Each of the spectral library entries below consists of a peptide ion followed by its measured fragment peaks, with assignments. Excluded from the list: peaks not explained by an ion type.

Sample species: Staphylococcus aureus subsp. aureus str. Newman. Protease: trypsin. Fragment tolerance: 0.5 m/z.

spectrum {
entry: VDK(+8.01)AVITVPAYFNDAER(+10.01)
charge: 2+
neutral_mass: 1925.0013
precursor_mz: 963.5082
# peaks
385.26 ... 22 y3
422.27 ... 20 b4
521.38 ... 63 b5
634.48 ... 87 b6
735.46 ... 66 b7
743.45 ... 21 y6-18
761.23 ... 47 y6
816.57 ... 127 b8-18
834.60 ... 268 b8
856.52 ... 80 y15^2
924.62 ... 33 y7
995.47 ... 20 y8
1092.60 ... 999 y9
1093.57 ... 103 y9 13C
1191.73 ... 207 y10
1192.58 ... 16 y10 13C
1292.70 ... 260 y11
1293.69 ... 34 y11 13C
1398.79 ... 21 a13
1405.82 ... 192 y12
1406.85 ... 32 y12 13C
1504.75 ... 43 y13
1575.97 ... 33 y14
}
Est. probability: 99%